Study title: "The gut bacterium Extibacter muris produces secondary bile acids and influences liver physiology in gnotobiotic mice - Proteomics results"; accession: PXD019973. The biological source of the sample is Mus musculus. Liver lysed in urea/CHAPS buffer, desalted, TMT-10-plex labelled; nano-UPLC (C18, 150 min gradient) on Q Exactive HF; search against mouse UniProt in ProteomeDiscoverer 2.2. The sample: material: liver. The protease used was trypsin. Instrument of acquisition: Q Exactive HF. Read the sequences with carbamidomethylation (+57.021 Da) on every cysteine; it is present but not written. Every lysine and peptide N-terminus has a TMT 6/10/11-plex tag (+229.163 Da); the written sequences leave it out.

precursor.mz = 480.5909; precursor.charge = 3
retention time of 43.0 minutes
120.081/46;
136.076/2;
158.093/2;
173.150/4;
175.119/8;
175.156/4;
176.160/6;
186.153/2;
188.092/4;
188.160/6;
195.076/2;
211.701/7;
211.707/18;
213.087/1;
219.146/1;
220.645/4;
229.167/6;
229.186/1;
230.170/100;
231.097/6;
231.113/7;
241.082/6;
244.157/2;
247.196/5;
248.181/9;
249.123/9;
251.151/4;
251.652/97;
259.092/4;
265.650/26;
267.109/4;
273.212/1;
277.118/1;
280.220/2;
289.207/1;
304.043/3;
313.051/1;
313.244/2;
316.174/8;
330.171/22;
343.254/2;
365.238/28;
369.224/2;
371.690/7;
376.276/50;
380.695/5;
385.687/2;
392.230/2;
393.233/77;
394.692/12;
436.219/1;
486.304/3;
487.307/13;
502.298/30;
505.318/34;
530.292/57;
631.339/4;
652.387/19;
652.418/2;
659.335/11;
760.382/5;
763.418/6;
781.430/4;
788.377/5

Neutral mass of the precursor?
Taking the proton mass 1.00728 off the m/z and then multiplying by 3 gives 1438.751 Da.

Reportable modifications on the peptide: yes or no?
No reportable modification.

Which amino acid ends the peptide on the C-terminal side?
That is lysine (K).

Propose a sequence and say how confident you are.
YHEEFEK (confidence 99%)

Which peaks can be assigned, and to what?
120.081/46 Imm-F;
136.076/2 Imm-Y;
158.093/2 unknown;
173.150/4 unknown;
175.119/8 unknown;
175.156/4 unknown;
176.160/6 unknown;
186.153/2 unknown;
188.092/4 unknown;
188.160/6 unknown;
195.076/2 unknown;
211.701/7 unknown;
211.707/18 unknown;
213.087/1 unknown;
219.146/1 unknown;
220.645/4 unknown;
229.167/6 unknown;
229.186/1 unknown;
230.170/100 whole tag;
231.097/6 int. EE-CO;
231.113/7 unknown;
241.082/6 int. EE-H2O;
244.157/2 y2-H2O++;
247.196/5 unknown;
248.181/9 unknown;
249.123/9 int. EF-CO;
251.151/4 unknown;
251.652/97 unknown;
259.092/4 int. EE;
265.650/26 b2++;
267.109/4 int. HE;
273.212/1 unknown;
277.118/1 int. EF;
280.220/2 unknown;
289.207/1 unknown;
304.043/3 unknown;
313.051/1 unknown;
313.244/2 unknown;
316.174/8 unknown;
330.171/22 b3++;
343.254/2 unknown;
365.238/28 a1;
369.224/2 unknown;
371.690/7 unknown;
376.276/50 y1;
380.695/5 unknown;
385.687/2 b4-H2O++;
392.230/2 unknown;
393.233/77 b1;
394.692/12 b4++;
436.219/1 unknown;
486.304/3 unknown;
487.307/13 y2-H2O;
502.298/30 a2;
505.318/34 y2;
530.292/57 b2;
631.339/4 a3;
652.387/19 y3;
652.418/2 unknown;
659.335/11 b3;
760.382/5 a4;
763.418/6 y4-H2O;
781.430/4 y4;
788.377/5 b4

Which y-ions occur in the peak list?
y1, y2, y3 and y4.